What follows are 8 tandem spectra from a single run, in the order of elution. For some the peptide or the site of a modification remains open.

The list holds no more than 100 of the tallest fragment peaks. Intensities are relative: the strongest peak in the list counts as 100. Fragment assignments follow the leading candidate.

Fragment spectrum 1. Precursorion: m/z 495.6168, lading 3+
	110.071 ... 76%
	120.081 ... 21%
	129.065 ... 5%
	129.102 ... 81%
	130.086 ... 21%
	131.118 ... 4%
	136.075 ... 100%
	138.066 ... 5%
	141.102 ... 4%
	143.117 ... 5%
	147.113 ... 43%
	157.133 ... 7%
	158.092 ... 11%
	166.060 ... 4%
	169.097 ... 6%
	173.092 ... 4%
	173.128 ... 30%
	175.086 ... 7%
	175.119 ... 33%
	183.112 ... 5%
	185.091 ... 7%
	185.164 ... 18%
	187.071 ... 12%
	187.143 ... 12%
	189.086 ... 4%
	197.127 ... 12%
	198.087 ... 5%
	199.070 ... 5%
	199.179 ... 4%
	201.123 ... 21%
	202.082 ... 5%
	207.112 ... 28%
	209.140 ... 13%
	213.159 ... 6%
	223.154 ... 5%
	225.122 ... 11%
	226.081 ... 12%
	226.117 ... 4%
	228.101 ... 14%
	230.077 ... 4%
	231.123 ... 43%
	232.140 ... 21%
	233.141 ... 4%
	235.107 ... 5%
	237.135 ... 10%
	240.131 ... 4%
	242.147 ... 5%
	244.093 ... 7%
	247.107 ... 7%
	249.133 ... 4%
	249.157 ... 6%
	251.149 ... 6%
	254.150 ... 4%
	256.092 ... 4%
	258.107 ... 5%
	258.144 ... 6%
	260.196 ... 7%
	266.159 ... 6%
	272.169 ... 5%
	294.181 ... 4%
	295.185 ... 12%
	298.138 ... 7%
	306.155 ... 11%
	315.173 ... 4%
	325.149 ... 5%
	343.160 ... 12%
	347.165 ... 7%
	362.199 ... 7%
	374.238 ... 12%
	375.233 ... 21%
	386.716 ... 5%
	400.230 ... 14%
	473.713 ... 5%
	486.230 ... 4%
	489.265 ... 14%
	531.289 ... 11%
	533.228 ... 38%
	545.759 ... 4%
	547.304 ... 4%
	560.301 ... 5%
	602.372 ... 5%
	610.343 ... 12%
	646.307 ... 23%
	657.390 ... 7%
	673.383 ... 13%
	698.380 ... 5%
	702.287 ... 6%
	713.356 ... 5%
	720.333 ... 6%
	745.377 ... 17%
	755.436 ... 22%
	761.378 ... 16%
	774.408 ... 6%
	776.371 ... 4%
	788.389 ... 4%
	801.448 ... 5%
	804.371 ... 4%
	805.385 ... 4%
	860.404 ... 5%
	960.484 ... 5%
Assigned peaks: y1 +K (147.113) | y2 +L (260.196) | y3 +N (374.238) | y4 +N[+0.9840] (489.265) | y5 +A (560.301) | y6 +L (673.383) | y7 +Q (801.448) | y11++ (610.343) | b2 +KH (266.159) | y1-H2O (129.102) | y1-NH3 (130.086) | b2-NH3 (249.133) | b10-H2O++ (547.304) | imm H (110.071)
Peptide candidates: {"KHPAHLQLAN[+0.9840]NLK": 0.98}
Calculated monoisotopic mass: 1483.8259 Da

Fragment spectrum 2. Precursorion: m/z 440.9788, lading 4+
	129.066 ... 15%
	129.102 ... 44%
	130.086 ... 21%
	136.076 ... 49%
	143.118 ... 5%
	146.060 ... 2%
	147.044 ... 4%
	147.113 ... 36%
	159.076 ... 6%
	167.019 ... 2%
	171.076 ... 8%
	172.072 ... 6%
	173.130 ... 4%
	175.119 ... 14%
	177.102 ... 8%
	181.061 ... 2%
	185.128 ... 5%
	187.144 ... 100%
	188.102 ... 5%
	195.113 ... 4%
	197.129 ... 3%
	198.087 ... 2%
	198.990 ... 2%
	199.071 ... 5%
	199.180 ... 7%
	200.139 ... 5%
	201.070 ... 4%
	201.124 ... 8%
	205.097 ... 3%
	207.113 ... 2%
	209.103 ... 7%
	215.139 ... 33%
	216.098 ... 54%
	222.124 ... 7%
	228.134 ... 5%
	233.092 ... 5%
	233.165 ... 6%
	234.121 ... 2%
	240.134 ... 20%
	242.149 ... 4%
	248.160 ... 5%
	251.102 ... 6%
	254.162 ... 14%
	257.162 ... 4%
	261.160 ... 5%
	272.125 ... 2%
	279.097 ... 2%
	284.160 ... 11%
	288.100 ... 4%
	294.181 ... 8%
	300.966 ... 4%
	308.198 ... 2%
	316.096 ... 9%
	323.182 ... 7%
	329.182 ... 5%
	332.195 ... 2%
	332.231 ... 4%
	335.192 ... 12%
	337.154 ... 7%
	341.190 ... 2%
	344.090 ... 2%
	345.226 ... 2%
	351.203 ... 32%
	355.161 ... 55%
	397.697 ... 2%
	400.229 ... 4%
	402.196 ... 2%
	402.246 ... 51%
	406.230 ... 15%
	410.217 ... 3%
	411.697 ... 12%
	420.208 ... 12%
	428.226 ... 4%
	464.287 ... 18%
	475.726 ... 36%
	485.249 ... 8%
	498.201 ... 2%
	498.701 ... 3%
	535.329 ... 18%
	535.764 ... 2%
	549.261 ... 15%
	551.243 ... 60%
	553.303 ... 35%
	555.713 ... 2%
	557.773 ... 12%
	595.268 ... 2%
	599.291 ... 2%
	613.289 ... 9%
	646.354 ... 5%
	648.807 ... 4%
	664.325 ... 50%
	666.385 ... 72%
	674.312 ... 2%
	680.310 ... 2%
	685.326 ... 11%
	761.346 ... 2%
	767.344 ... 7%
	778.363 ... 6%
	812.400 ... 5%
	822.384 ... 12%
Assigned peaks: y1 +K (147.113) | y2 +F (294.181) | y3 +G (351.203) | y4 +L (464.287) | y5 +A (535.329) | y6++ +Q (332.195) | b2 +RP (254.162) | b3 +S (341.190) | b4 +S (428.226) | b5 +G (485.249) | b7 +EA (685.326) | b8 +H (822.384) | b8++ (411.697) | b9++ +Q (475.726) | b10++ +F (549.261) | b11++ +Q (613.289) | b12++ +A (648.807) | y1-H2O (129.102) | y1-NH3 (130.086) | y6-NH3 (646.354) | b3-H2O (323.182) | b4-H2O (410.217) | b5-H2O++ (234.121) | a4 (400.229) | internal ALG (242.149) | internal PSS (272.125)
Peptide candidates: {"RPSSGEAHQFQALGFK via the M+1 peak": 0.99}
Calculated monoisotopic mass: 1758.8802 Da

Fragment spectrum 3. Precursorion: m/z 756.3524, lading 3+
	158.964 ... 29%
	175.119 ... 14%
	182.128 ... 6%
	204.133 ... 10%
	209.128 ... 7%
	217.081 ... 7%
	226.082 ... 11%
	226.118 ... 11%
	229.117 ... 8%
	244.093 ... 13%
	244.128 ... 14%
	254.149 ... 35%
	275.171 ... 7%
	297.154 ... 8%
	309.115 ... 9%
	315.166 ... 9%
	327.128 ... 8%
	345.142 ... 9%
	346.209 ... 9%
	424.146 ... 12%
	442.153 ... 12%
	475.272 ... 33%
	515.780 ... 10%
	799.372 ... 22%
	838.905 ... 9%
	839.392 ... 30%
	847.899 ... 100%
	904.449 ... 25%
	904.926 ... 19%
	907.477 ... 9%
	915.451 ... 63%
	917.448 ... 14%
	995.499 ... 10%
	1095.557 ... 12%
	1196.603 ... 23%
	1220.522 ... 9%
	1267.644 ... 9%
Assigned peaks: y1 +R (175.119) | y4 +GSR (475.272) | y14++ (799.372) | y15++ +P (847.899) | y16++ +L (904.449) | b2 +EN (244.093) | b3 +T (345.142) | y15-H2O++ (838.905) | y15-NH3++ (839.392) | b2-H2O (226.082) | b3-H2O (327.128) | b4-H2O (442.153) | internal TD (217.081) | internal DL (229.117)
Peptide candidates: {"ENTDLPPSYEEITSTN[+0.9840]GSRR": 0.80, "another sequence or form": 0.20}

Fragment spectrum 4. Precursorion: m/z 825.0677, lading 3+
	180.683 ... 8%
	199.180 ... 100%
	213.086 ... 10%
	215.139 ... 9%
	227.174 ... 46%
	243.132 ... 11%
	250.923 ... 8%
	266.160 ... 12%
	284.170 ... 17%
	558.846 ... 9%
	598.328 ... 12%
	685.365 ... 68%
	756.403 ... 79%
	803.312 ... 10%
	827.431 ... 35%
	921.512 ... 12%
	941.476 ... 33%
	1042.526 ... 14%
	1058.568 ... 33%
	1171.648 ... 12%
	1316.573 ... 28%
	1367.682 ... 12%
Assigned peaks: y2 +HK (284.170) | y5 +SNL (598.328) | y6 +S (685.365) | y7 +A (756.403) | y8 +A (827.431) | y9 +N (941.476) | y10 +T (1042.526) | y13 +PDI (1367.682) | b2 +LI (227.174) | b11 (1316.573) | y2-H2O (266.160) | a2 (199.180) | internal PD (213.086) | internal IT (215.139) | internal IE (243.132)
Peptide candidates: {"LIEM[+15.9949]VYDHSPDITNAASSNLHK via the M+2 peak": 0.90}
Calculated monoisotopic mass: 2470.1798 Da

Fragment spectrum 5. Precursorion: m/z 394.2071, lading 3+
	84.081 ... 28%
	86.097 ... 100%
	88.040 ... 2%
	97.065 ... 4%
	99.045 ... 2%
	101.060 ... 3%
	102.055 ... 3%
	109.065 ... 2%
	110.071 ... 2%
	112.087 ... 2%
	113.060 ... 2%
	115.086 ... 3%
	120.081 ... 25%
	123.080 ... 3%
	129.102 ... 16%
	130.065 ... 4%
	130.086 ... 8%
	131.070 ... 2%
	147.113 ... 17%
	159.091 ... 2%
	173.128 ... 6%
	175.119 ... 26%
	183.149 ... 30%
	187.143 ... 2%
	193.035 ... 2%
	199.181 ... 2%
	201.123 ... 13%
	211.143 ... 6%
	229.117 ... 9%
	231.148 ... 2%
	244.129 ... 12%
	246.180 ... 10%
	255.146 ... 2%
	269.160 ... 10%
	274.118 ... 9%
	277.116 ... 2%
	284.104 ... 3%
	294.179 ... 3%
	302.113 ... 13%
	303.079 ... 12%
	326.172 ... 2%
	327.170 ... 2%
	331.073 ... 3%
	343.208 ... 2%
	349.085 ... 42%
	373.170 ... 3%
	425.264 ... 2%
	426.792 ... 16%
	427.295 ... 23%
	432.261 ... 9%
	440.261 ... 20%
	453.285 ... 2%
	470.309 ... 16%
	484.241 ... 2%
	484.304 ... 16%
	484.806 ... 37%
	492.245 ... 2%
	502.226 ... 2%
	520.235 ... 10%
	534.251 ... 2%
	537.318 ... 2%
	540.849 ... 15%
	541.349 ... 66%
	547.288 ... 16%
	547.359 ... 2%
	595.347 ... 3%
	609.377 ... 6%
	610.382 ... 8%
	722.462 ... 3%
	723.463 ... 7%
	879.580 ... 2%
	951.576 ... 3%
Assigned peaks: y1 +K (147.113) | y2 +V (246.180) | y3 +W (432.261) | y4 +D (547.288) | b2 +KD (244.129) | b3 +E (373.170) | b4 +F (520.235) | y1-H2O (129.102) | y1-NH3 (130.086) | b4-H2O (502.226) | a4 (492.245) | imm K-NH3 (84.081) | imm L/I (86.097) | imm D (88.040) | imm E (102.055) | imm F (120.081) | imm W (159.091)
Peptide candidates: {"KDEFIDWVK via the M+1 peak": 0.98}
Calculated monoisotopic mass: 1178.5972 Da

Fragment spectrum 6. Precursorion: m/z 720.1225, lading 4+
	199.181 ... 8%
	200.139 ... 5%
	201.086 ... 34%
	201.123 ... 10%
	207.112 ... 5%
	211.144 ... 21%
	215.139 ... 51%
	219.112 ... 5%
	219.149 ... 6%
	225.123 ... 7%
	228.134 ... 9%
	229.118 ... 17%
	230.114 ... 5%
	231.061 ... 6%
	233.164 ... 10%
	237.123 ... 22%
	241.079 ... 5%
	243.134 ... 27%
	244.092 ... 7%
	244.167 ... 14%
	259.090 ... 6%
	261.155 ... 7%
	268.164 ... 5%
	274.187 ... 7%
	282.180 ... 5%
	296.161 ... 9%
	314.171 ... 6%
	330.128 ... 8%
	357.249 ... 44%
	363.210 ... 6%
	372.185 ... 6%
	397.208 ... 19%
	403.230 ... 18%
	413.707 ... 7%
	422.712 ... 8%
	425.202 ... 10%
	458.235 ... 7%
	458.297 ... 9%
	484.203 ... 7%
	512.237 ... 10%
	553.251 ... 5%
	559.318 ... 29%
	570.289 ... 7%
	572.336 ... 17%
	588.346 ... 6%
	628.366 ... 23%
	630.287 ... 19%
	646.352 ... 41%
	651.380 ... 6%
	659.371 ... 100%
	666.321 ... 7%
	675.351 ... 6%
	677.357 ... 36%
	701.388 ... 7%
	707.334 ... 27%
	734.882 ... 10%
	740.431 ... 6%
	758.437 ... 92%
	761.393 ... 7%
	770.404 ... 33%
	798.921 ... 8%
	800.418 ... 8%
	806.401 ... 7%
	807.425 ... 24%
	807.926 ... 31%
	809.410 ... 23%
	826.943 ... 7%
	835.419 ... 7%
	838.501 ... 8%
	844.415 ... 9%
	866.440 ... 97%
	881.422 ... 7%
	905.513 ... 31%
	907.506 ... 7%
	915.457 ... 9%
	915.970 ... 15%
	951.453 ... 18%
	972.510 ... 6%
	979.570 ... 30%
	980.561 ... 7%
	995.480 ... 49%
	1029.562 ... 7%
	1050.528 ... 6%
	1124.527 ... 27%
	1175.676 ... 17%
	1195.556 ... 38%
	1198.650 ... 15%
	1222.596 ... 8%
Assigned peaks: y3 +PIK (357.249) | y4 +T (458.297) | y5 +N (572.336) | y6 +S (659.371) | y7 +V (758.437) | y8 +F (905.513) | y11 +DDS (1222.596) | b5 (628.366) | b6++ +P (363.210) | b7 +I (838.501) | b10++ +ADD (570.289) | b13++ +LDT (734.882) | b14++ +A (770.404) | b15++ +I (826.943) | b22+++ (806.401) | y7-H2O (740.431) | b12-H2O++ (675.351) | b14-H2O++ (761.393) | internal PIA (282.180) | internal PIAD (397.208) | internal PIADD (512.237)
Peptide candidates: {"KKEELPIADDLDTAIDDSFVSNTPIK via the M+3 peak": 0.99}
Calculated monoisotopic mass: 2873.4546 Da

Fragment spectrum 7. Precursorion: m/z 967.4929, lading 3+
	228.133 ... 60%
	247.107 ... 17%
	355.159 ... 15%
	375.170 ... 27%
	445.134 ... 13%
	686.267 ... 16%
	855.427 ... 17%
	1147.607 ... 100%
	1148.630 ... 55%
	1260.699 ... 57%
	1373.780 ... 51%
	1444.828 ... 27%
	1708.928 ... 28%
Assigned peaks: y10 (1147.607) | y11 +I (1260.699) | y12 +I (1373.780) | y13 +A (1444.828) | y15 +YT (1708.928) | b2 +LN (228.133) | b3 +M[+15.9949] (375.170)
Peptide candidates: {"LNM[+15.9949]PDEFNTLYTAIITDDLDTVLKK via the M+1 peak": 0.85, "another sequence or form": 0.15}
Calculated monoisotopic mass: 2898.4572 Da

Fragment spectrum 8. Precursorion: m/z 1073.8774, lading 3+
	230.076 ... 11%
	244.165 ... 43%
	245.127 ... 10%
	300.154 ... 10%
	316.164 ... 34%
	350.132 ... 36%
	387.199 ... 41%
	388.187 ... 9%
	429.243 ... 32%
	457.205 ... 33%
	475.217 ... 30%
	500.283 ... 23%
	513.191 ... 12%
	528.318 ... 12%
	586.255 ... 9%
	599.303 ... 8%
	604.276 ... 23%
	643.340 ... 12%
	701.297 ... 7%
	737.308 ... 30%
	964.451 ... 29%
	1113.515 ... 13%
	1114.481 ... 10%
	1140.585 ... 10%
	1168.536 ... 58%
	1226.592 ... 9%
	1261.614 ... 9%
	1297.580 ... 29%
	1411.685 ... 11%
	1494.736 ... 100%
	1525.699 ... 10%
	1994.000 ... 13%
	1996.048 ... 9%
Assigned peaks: y5 (599.303) | y5++ (300.154) | y10 (1140.585) | y13 +PEQ (1494.736) | y18 (1994.000) | b3 +N[+0.9840]GG (230.076) | b6 +LGW (586.255) | b7 +D (701.297) | b11 (1113.515) | b12 +I (1226.592) | internal PFA (316.164) | internal PFAA (387.199) | internal PFAAI (500.283)
Peptide candidates: {"N[+0.9840]GGLGWDLDAIIPFAAIPEQGIELEHIDSK": 0.85, "another sequence or form": 0.15}
Calculated monoisotopic mass: 3218.6136 Da

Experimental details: The sample material stems from Saccharomyces cerevisiae. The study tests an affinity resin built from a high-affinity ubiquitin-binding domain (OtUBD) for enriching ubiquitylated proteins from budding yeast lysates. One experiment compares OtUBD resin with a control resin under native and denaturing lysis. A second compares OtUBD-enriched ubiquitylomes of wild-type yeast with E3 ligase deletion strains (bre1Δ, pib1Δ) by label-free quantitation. The sample: material: whole cell lysate, affinity pulldown eluate; medium: YPD; time: mid-exponential phase. Proteins were digested with trypsin. Instrument | Q Exactive.